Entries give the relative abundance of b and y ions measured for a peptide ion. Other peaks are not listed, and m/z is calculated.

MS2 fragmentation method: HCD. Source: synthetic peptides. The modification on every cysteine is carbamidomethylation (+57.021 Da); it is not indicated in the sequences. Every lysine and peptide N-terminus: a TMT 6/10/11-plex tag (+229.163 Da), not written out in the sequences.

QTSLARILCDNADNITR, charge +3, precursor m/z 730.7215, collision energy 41
175.119 ... 100 "y1"
276.167 ... 23 "y2"
358.229 ... 50 "b1"
389.251 ... 11 "y3"
443.769 ... 22 "b6²⁺"
459.276 ... 37 "b2"
500.311 ... 9 "b7²⁺"
503.294 ... 96 "y4"
546.308 ... 79 "b3"
556.853 ... 9 "b8²⁺"
618.321 ... 7 "y5"
636.868 ... 5 "b9²⁺"
659.393 ... 57 "b4"
689.358 ... 8 "y6"
694.382 ... 36 "b10²⁺"
730.430 ... 32 "b5"
751.403 ... 15 "b11²⁺"
786.922 ... 3 "b12²⁺"
803.401 ... 35 "y7"
844.435 ... 17 "b13²⁺"
901.457 ... 6 "b14²⁺"
918.428 ... 7 "y8"
1078.458 ... 13 "y9"
1191.542 ... 12 "y10"
1304.626 ... 6 "y11"
1387.756 ... 3 "b10"
1460.727 ... 2 "y12"
1531.765 ... 6 "y13"

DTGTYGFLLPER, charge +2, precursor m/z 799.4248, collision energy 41
175.119 ... 100 "y1"
304.162 ... 3 "y2"
345.197 ... 54 "b1"
401.214 ... 50 "y3"
446.245 ... 13 "b2"
503.266 ... 17 "b3"
514.298 ... 17 "y4"
604.314 ... 38 "b4"
627.382 ... 9 "y5"
767.377 ... 23 "b5"
774.451 ... 5 "y6"
824.399 ... 96 "b6"
831.472 ... 11 "y7"
971.467 ... 71 "b7"
994.536 ... 10 "y8"
1084.551 ... 23 "b8"
1095.583 ... 3 "y9"
1152.605 ... 11 "y10"
1197.635 ... 5 "b9"
1253.652 ... 29 "y11"

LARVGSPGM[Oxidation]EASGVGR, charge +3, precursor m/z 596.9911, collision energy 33
175.119 ... 50 "y1"
407.261 ... 50 "b6²⁺"
488.729 ... 100 "y10²⁺"
546.299 ... 100 "y6"
622.337 ... 50 "b10²⁺"
675.342 ... 50 "y7"
729.882 ... 50 "b13²⁺"

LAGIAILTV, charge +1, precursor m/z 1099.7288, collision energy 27
343.254 ... 12 "b1"
414.291 ... 17 "b2"
471.313 ... 14 "b3"
584.397 ... 45 "b4"
655.434 ... 72 "b5"
757.482 ... 1 "y8"
768.518 ... 100 "b6"
881.602 ... 82 "b7"
982.650 ... 64 "b8"

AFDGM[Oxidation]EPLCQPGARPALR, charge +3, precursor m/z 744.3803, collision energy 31
175.119 ... 50 "y1"
301.207 ... 12 "b1"
419.256 ... 12 "y8²⁺"
456.293 ... 25 "y4"
563.303 ... 75 "b3"
668.369 ... 100 "y12²⁺"
834.919 ... 50 "y15²⁺"
896.402 ... 50 "b6"
965.967 ... 12 "y17²⁺"
1029.011 ... 25 "b17²⁺"

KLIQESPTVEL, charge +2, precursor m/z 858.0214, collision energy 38
132.102 ... 4 "y1"
261.145 ... 3 "y2"
360.213 ... 2 "y3"
535.852 ... 78 "b5²⁺"
558.313 ... 6 "y5"
579.368 ... 100 "b6²⁺"
587.428 ... 23 "b1"
627.895 ... 12 "b7²⁺"
678.419 ... 53 "b8²⁺"
700.512 ... 16 "b2"
727.953 ... 5 "b9²⁺"
792.474 ... 5 "b10²⁺"
813.596 ... 13 "b3"
941.655 ... 10 "b4"
1070.697 ... 16 "b5"
1157.729 ... 14 "b6"
1355.830 ... 3 "b8"

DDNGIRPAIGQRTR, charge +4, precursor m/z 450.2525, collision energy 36
175.119 ... 26 "y1"
216.638 ... 1 "y3²⁺"
276.167 ... 13 "y2"
280.667 ... 2 "y4²⁺"
300.179 ... 7 "y8³⁺"
309.178 ... 4 "y5²⁺"
345.197 ... 20 "b1"
352.212 ... 2 "y9³⁺"
365.720 ... 6 "y6²⁺"
389.907 ... 2 "y10³⁺"
401.238 ... 14 "y7²⁺"
408.914 ... 5 "y11³⁺"
446.929 ... 99 "y12³⁺"
449.764 ... 100 "y8²⁺"
460.224 ... 86 "b2"
485.271 ... 25 "y13³⁺"
499.267 ... 6 "b7²⁺"
508.281 ... 6 "b12³⁺"
534.785 ... 69 "b8²⁺"
541.964 ... 7 "b13³⁺"
574.267 ... 11 "b3"
591.327 ... 9 "b9²⁺"
612.868 ... 3 "y11²⁺"
617.348 ... 5 "y5"
619.838 ... 13 "b10²⁺"
631.289 ... 52 "b4"
669.889 ... 4 "y12²⁺"
683.867 ... 3 "b11²⁺"
727.403 ... 5 "y13²⁺"
730.432 ... 2 "y6"
744.373 ... 10 "b5"
801.469 ... 2 "y7"
898.522 ... 2 "y8"

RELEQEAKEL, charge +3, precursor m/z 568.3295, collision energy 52
132.102 ... 39 "y1"
193.639 ... 89 "b1²⁺"
258.161 ... 80 "b2²⁺"
314.703 ... 21 "b3²⁺"
379.224 ... 100 "b4²⁺"
386.271 ... 83 "b1"
443.253 ... 60 "b5²⁺"
507.775 ... 64 "b6²⁺"
515.314 ... 37 "b2"
543.293 ... 11 "b7²⁺"
618.402 ... 33 "y3"
628.398 ... 14 "b3"
659.359 ... 3 "y9²⁺"
689.440 ... 27 "y4"
757.441 ... 60 "b4"
818.482 ... 8 "y5"
885.499 ... 18 "b5"
1014.542 ... 27 "b6"
1085.579 ... 17 "b7"

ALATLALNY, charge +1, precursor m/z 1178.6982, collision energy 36
296.124 ... 2 "y2"
301.207 ... 48 "b1"
414.291 ... 58 "b2"
485.328 ... 72 "b3"
586.376 ... 100 "b4"
699.460 ... 56 "b5"
770.497 ... 51 "b6"
883.581 ... 7 "b7"
997.624 ... 2 "b8"

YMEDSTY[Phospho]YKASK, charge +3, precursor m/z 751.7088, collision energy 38
376.276 ... 53 "y1"
393.234 ... 100 "b1"
446.305 ... 25 "y4²⁺"
463.308 ... 64 "y2"
524.274 ... 37 "b2"
527.837 ... 26 "y5²⁺"
534.345 ... 70 "y3"
649.352 ... 10 "y6²⁺"
653.317 ... 28 "b3"
699.875 ... 10 "y7²⁺"
743.391 ... 68 "y8²⁺"
768.344 ... 91 "b4"
800.905 ... 13 "y9²⁺"
855.376 ... 10 "b5"
860.391 ... 12 "b9²⁺"
865.426 ... 4 "y10²⁺"
895.909 ... 7 "b10²⁺"
930.946 ... 16 "y11²⁺"
939.425 ... 5 "b11²⁺"
956.423 ... 8 "b6"
1199.453 ... 3 "b7"

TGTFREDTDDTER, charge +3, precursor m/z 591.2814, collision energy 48
175.119 ... 100 "y1"
304.162 ... 11 "y2"
331.218 ... 13 "b1"
388.239 ... 24 "b2"
396.732 ... 7 "b5²⁺"
405.209 ... 62 "y3"
489.287 ... 46 "b3"
518.767 ... 23 "b7²⁺"
520.236 ... 30 "y4"
569.291 ... 3 "b8²⁺"
626.804 ... 18 "b9²⁺"
635.263 ... 8 "y5"
636.355 ... 10 "b4"
684.317 ... 13 "b10²⁺"
736.311 ... 17 "y6"
851.338 ... 6 "y7"
980.380 ... 6 "y8"

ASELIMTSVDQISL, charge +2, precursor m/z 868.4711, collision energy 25
219.134 ... 10 "y2"
332.218 ... 15 "y3"
460.277 ... 4 "y4"
517.282 ... 4 "b3"
575.304 ... 6 "y5"
630.366 ... 23 "b4"
743.450 ... 100 "b5"
862.452 ... 6 "y8"
874.491 ... 81 "b6"
975.538 ... 77 "b7"
993.492 ... 4 "y9"
1062.570 ... 33 "b8"
1161.639 ... 25 "b9"
1276.666 ... 40 "b10"
1404.724 ... 44 "b11"
1517.808 ... 4 "b12"

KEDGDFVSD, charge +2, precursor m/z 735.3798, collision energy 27
221.077 ... 8 "y2"
320.145 ... 2 "y3"
444.763 ... 2 "b4²⁺"
502.277 ... 98 "b5²⁺"
575.811 ... 58 "b6²⁺"
587.428 ... 2 "b1"
625.345 ... 100 "b7²⁺"
639.262 ... 1 "y6"
668.861 ... 34 "b8²⁺"
716.471 ... 2 "b2"
831.498 ... 4 "b3"
1003.546 ... 3 "b5"
1150.615 ... 3 "b6"
1249.683 ... 2 "b7"